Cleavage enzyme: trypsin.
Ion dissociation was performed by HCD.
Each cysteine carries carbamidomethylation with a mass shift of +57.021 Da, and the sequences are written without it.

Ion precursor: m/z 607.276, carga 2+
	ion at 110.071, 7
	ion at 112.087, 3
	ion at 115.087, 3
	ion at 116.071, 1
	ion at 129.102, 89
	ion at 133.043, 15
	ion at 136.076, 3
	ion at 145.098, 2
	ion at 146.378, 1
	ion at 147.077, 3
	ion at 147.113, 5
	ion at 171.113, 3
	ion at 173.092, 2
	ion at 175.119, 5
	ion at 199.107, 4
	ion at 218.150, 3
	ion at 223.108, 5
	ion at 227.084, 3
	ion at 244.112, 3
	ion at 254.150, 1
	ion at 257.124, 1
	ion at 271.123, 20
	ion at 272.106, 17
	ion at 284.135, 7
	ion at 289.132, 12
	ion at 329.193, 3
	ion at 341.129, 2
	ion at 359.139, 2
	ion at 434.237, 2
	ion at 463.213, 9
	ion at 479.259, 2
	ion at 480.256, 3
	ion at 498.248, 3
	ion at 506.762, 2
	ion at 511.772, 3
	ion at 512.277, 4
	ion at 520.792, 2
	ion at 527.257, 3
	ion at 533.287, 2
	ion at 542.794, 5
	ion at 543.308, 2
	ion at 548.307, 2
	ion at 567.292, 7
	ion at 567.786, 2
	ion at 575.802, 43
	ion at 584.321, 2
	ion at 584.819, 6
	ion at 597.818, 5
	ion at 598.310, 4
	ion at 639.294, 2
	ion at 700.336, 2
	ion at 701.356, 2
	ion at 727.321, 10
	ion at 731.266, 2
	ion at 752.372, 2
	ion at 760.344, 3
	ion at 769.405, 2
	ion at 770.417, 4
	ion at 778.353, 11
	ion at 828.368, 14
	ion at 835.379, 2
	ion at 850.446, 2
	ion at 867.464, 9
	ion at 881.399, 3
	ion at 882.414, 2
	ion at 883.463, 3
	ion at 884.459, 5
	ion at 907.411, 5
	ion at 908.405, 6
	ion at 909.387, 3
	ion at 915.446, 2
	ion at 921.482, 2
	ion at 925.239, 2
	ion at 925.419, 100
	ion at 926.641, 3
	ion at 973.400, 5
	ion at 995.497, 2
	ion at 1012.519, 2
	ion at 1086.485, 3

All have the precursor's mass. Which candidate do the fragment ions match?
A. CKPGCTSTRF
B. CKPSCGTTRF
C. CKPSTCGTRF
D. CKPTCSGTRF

Candidate D, CKPTCSGTRF. b and y ions with a match: 5 for A, 5 for B, 6 for C and 8 for D.

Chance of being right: 0.99
Peak annotations:
* 112.087 = imm(R-NH3)
* 133.043 = a1
* 171.113 = PT-CO internal
* 199.107 = PT internal
* 271.123 = b2-H2O
* 272.106 = b2-NH3
* 289.132 = b2
* 359.139 = b6-NH3^2
* 463.213 = y8^2
* 480.256 = y4
* 527.257 = y9^2
* 567.292 = y5
* 727.321 = y6
* 828.368 = y7
* 907.411 = y8-H2O
* 925.419 = y8